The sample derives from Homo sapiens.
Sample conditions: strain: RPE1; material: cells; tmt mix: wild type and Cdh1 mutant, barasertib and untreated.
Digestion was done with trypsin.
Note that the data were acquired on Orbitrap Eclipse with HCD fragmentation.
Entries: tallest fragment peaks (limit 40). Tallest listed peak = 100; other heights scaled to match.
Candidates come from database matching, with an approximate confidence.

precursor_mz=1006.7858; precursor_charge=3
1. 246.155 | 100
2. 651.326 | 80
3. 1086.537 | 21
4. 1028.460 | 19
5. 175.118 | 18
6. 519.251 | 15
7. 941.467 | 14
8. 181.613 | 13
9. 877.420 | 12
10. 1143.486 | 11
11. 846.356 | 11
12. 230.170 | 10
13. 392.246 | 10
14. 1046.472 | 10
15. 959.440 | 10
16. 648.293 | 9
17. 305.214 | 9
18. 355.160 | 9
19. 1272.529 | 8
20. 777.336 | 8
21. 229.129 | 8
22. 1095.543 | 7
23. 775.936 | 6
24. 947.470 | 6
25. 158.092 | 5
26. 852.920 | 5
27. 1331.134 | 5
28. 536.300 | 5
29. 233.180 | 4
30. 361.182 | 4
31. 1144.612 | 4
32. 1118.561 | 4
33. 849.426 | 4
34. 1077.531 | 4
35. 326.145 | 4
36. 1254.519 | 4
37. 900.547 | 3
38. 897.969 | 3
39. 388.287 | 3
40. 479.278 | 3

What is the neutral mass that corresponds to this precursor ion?
M = (m/z − 1.00728) × 3 = 3017.336 Da.

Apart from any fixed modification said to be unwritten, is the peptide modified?
Yes, as follows: a TMTpro tag on the N-terminus, a TMTpro tag on K9, phosphorylation on S12 and phosphorylation on S14.

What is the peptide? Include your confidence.
(+304.21)-SSGDPEQIK(+304.21)EDS(+79.97)LS(+79.97)EESADAR (99%)

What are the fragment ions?
ion	m/z
y1-NH3+	158.092
y1+	175.118
y2-NH3+	229.129
y2+	246.155
cleaved tag	305.214
internal PEQ	355.160
y3+	361.182
b1+	392.246
b2+	479.278
y5+	519.251
b3+	536.300
y6+	648.293
b4+	651.326
b9++	775.936
y7+	777.336
y8-H3PO4+	846.356
a6+	849.426
b6+	877.420
b11++	897.969
internal PEQIK(+304.21)	900.547
y9-H3PO4+	959.440
b8+	1118.561

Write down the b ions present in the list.
b1, b2, b3, b4, b6, b8, b9 and b11.

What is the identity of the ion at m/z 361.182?
The ion observed at m/z 361.182 is y3+. It represents the last 3 residues (DAR), charge 1+.

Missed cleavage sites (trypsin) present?
No cut occurred after K9, so the count is 1.

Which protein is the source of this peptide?
Serine/threonine-protein kinase RIO2 (RIOK2, Q9BVS4), residues 369 to 389.